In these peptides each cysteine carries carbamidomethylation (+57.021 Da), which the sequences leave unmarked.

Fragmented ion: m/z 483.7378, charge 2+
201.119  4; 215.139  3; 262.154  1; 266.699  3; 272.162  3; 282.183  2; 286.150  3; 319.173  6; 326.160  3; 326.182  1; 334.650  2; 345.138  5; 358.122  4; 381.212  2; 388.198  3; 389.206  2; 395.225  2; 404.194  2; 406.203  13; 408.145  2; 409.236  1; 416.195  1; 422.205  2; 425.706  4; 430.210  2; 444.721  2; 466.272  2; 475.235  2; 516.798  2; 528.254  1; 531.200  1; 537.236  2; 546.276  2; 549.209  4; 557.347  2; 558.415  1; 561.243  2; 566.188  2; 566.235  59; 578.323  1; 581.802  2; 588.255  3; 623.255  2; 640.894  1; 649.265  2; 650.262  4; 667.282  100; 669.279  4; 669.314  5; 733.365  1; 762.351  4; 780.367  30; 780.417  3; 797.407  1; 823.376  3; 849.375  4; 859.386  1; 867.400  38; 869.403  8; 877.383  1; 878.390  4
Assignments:
566.235	y5
867.400	y8
406.203	y4
319.173	y3
849.375	y8-H2O
201.119	b2
549.209	y5-NH3
388.198	y4-H2O
262.154	y2
Proposed peptide: VTISCSGSR (0.99)
Mods: only the fixed ones
Elemental formula: C37H67N13O15S
Monoisotopic mass: 965.4600 Da
Bond coverage: 6 of 8
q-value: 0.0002
Stretches of unproven order: I3-S4, S8-R9

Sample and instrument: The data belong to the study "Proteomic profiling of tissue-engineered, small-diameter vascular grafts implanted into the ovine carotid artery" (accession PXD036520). Material from Ovis aries was analysed. Proteins were cut into peptides with trypsin. Instrument = timsTOF Pro.